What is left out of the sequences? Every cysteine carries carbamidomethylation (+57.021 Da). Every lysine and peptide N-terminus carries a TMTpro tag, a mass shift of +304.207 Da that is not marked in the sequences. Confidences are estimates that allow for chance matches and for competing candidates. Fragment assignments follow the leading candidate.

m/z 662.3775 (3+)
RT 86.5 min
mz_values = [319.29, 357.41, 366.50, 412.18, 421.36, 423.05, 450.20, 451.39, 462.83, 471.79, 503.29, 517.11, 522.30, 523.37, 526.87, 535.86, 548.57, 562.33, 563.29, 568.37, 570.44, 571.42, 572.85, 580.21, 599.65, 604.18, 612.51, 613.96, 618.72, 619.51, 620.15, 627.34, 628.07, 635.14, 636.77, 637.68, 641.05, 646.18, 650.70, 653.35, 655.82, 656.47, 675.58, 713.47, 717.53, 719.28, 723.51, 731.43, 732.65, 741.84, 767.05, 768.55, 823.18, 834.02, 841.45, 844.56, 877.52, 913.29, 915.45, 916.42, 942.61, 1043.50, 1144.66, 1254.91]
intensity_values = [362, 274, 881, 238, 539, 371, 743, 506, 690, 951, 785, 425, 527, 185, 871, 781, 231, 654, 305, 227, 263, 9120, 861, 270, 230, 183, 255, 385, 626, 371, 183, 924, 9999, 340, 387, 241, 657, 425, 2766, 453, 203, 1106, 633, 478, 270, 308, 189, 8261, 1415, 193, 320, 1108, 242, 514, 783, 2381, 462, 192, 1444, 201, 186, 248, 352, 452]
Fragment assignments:
319.29 → y(3)
366.50 → y(7)²⁺
450.20 → y(4)
471.79 → b(6)²⁺
503.29 → b(2)
522.30 → y(10)²⁺
562.33 → b(8)-H2O²⁺
571.42 → b(8)²⁺
572.85 → y(11)²⁺
628.07 → b(9)²⁺
636.77 → y(12)²⁺
656.47 → precursor-H2O³⁺
713.47 → b(4)
731.43 → y(7)
768.55 → b(12)²⁺
834.02 → b(13)²⁺
841.45 → b(5)
844.56 → y(8)
877.52 → b(14)²⁺
915.45 → y(9)
916.42 → y(9) 13C
942.61 → b(6)
1043.50 → y(10)
1144.66 → y(11)
Candidate peptides:
#1 PTPIQTQAIPAIMSGR (0.99)
Chemical formula: C81[13C]7H150N22[15N]2O25S; Matched intensity: 70%; Bond coverage: 10 of 15; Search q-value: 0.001; Protein's organism: Homo sapiens; Neutral mass: 1984.111 Da; Residues the ladder does not order: P1-T2, P3-I4, P10-I12, G15-R16

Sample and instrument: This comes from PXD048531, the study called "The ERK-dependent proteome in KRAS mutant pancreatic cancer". Taxon: Homo sapiens. Conditions of this sample: material: cultured cells; health: pancreatic ductal adenocarcinoma (KRAS mutant); extract: total peptides (global proteome); multiplexed conditions: SCH772984 1 uM vs vehicle (DMSO), 1 h and 24 h; fraction: 16. The protein sample was treated with trypsin for digestion. Instrument: Orbitrap Fusion Lumos (fragmentation by CID). Fragments were measured at unit resolution, so match them within 0.5 m/z.